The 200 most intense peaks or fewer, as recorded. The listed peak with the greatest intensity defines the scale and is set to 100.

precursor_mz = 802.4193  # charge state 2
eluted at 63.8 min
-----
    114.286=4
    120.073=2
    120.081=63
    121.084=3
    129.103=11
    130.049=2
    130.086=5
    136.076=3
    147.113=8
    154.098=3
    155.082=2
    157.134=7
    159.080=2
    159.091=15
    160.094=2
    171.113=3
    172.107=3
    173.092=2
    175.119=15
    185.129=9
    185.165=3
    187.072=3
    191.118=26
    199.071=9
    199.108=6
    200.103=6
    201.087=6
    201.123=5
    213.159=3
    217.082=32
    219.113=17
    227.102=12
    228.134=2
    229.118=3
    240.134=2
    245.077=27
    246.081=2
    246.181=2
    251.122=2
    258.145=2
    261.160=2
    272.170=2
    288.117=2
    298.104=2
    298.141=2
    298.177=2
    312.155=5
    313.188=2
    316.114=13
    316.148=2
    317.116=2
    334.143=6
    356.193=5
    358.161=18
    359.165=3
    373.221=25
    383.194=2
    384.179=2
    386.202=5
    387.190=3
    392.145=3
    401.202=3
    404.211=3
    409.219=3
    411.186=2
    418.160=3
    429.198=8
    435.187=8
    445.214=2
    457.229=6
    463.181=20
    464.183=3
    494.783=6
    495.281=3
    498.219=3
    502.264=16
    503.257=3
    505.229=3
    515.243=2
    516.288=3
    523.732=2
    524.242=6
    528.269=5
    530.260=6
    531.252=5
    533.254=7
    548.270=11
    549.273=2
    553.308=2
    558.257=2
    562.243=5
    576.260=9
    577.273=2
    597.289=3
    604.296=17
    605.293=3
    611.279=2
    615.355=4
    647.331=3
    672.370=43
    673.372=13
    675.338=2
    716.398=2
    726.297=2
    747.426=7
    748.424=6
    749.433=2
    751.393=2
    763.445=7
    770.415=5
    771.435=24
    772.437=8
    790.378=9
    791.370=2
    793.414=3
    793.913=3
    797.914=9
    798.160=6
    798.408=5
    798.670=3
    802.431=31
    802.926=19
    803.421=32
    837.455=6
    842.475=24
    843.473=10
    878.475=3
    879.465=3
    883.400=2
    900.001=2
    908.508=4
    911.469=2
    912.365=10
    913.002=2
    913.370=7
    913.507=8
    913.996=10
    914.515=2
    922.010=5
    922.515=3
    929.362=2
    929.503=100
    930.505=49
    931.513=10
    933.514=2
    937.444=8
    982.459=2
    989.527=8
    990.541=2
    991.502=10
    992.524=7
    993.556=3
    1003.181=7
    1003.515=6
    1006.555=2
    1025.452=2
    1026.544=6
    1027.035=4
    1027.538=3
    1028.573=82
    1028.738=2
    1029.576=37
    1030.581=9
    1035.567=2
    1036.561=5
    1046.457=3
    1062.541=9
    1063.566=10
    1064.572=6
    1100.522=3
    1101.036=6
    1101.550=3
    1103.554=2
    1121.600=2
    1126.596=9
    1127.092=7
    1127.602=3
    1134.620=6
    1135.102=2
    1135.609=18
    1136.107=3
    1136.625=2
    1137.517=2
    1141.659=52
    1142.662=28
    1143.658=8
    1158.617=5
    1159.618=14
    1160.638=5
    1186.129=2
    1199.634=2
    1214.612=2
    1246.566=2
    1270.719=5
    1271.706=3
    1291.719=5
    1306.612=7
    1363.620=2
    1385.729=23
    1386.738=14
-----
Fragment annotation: Imm-F = 120.08, Imm-F isotope = 121.08, internal AV = 171.11, y1 = 175.12, internal IV-CO = 185.17, internal AD = 187.07, a2 = 191.12, internal PT = 199.11, internal IV = 213.16, internal DE-CO = 217.08, b2 = 219.11, internal EP = 227.10, internal AVG = 228.13, internal VSA-H2O = 240.13, internal DE = 245.08, internal DE isotope = 246.08, internal VSA = 258.15, internal ADE-H2O = 298.10, internal ADE = 316.11, internal ADE isotope = 317.12, b3 = 334.14, y3-NH3 = 356.19, internal DEI = 358.16, internal DEI isotope = 359.17, y3 = 373.22, internal ADEI = 429.20, a4 = 435.19, internal DEIV = 457.23, b4 = 463.18, b4 isotope = 464.18, y4 = 502.26, a5 = 548.27, a5 isotope = 549.27, b5-H2O = 558.26, b5 = 576.26, y5 = 615.36, y6 = 672.37, y6 isotope = 673.37, b6 = 675.34, y7 = 771.44, y7 isotope = 772.44, parent-H2O(2+) = 793.41, parent-H2O(2+) isotope = 793.91, y8 = 842.48, y8 isotope = 843.47, y9 = 929.50, y9 isotope = 930.51, y9 2nd isotope = 931.51, y10 = 1028.57, y10 isotope = 1029.58, y10 2nd isotope = 1030.58, y11 = 1141.66, y11 isotope = 1142.66, y11 2nd isotope = 1143.66, y12 = 1270.72, y13 = 1385.73, y13 isotope = 1386.74
Best hit: FADEIVSAVGIEPTR (prob. 0.99)
Calculated monoisotopic mass: 1602.8253 Da
Share of listed intensity explained: 57%
Cleavages seen: 12 of 14
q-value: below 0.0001
Source protein: Small ribosomal subunit protein uS13 (rpsM, A1B050)
Residues: 29-43

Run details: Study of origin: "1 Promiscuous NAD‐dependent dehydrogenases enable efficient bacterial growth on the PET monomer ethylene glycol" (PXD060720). The sample was taken from Paracoccus denitrificans SD1. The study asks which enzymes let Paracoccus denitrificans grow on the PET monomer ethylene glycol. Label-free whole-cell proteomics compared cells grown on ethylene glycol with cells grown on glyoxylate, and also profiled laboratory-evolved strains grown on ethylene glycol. Conditions of this sample: material: cells. Protein digestion was performed with trypsin. Run on Orbitrap Exploris 480, fragmented with HCD.